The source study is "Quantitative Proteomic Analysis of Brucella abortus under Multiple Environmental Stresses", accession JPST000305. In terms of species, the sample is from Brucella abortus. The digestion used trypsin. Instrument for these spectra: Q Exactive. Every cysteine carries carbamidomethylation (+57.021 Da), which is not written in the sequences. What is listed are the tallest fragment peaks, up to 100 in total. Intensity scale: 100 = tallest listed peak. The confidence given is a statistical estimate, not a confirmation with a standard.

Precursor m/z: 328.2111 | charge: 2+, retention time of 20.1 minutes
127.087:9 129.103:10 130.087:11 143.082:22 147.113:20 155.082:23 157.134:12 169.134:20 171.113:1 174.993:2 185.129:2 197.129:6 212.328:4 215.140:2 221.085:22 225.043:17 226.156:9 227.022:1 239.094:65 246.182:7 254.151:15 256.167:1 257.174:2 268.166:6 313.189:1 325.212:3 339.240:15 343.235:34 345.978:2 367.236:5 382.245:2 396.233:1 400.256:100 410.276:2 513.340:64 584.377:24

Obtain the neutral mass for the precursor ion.
It is 654.408 Da, since (m/z − 1.00728) × 2 gives that value.

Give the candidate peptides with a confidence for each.
AAIGPVK [0.99]

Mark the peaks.
147.113: y1 +K; 246.182: y2 +V; 343.235: y3 +P; 400.256: y4 +G; 513.340: y5 +I; 257.174: y5^2+; 584.377: y6 +A; 143.082: b2 +AA; 256.167: b3 +I; 313.189: b4 +G; 129.103: y1-H2O; 130.087: y1-NH3; 382.245: y4-H2O; 127.087: internal GP-CO; 155.082: internal GP; 157.134: internal AI-CO; 169.134: internal PV-CO; 171.113: internal IG; 185.129: internal AI; 197.129: internal PV; 254.151: internal GPV; 268.166: internal IGP; 367.236: internal IGPV

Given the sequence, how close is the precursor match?
Theoretical m/z = 328.2105, thus error = +1.8 ppm.